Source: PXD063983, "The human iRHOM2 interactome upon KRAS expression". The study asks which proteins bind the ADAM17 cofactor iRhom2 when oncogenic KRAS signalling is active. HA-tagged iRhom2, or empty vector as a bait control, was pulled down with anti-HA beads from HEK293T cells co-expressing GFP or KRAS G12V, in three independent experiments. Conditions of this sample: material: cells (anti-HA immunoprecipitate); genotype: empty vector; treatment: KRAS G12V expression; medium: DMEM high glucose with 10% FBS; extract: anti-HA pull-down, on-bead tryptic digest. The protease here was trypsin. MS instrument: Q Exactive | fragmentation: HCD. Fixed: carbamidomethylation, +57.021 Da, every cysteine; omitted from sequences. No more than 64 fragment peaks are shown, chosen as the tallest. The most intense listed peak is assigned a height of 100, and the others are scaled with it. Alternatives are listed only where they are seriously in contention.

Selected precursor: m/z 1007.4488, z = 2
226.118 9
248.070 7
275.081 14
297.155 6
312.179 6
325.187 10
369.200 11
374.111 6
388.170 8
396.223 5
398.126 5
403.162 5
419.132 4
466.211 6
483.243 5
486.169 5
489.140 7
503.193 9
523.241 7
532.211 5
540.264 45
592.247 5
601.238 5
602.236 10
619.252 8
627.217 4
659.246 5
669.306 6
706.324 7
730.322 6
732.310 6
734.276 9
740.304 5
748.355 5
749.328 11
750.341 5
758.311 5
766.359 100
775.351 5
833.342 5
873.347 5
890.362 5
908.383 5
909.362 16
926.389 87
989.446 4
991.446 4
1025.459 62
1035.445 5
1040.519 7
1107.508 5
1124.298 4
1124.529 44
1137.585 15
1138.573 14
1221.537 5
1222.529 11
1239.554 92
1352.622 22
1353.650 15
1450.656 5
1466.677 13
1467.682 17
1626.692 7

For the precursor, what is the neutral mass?
Neutral mass: 2012.883 Da; formula: (m/z − 1.00728) × 2.

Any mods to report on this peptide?
No modification to report.

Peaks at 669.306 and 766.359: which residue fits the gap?
Taking the difference yields 97.053, in agreement with proline (P), residue mass 97.053.

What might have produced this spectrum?
GVSGSCNIDVVCPEGNGHR - near certain, 99%

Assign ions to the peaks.
766.359 = y7, 1239.554 = y11, 926.389 = y8, 1025.459 = y9, 540.264 = y5, 1124.529 = y10, 1352.622 = y12, 1467.682 = y13 13C, 909.362 = y8-NH3, 275.081 = int(CN), 1466.677 = y13, 369.200 = y3, 1222.529 = y11-NH3, 749.328 = y7-NH3, 226.118 = b3-H2O, 503.193 = int(CNID), 523.241 = y5-NH3, 1626.692 = y14, 248.070 = int(SC), 466.211 = y4-NH3, 669.306 = y6, 312.179 = y2, 592.247 = int(PEGNGH), 908.383 = y8-H2O, 1221.537 = y11-H2O, 748.355 = y7-H2O, 758.311 = b8-NH3, 483.243 = y4, 1107.508 = y10-NH3, 873.347 = b9-NH3, 890.362 = b9, 989.446 = b10, 419.132 = int(GSCN)

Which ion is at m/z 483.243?
The identity of the m/z 483.243 peak is y4: the last 4 residues (NGHR), charge 1+.